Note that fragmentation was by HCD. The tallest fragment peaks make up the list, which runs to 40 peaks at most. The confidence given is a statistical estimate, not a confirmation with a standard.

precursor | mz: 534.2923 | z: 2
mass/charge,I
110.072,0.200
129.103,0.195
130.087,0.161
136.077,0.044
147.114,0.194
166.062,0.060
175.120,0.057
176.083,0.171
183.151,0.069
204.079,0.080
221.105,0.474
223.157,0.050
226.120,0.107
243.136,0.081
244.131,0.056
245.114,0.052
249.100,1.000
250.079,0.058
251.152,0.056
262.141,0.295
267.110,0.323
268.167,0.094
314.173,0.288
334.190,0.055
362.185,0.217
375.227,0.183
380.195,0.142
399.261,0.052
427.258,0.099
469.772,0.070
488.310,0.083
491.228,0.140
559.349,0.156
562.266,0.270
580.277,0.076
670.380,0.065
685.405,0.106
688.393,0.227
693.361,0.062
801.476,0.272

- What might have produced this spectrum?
  EHIEALLDK
Match confidence: firm, 99%
Lower-ranked matches: none in contention

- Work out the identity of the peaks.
    110.072 imm H
  129.103 y1-H2O
  130.087 y1-NH3
  147.114 y1
  223.157 internal-HI-CO
  243.136 internal-IE
  244.131 y2-H2O
  245.114 y2-NH3
  249.100 b2-H2O
  251.152 internal-HI
  262.141 y2
  267.110 b2
  314.173 internal-IEA
  362.185 b3-H2O
  375.227 y3
  380.195 b3
  427.258 internal-IEAL
  469.772 y8^2+
  488.310 y4
  491.228 b4-H2O
  559.349 y5
  562.266 b5-H2O
  580.277 b5
  670.380 y6-H2O
  688.393 y6
  693.361 b6
  801.476 y7

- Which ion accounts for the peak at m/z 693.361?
  That peak, m/z 693.361, is b6: the first 6 residues (EHIEAL), charge 1+.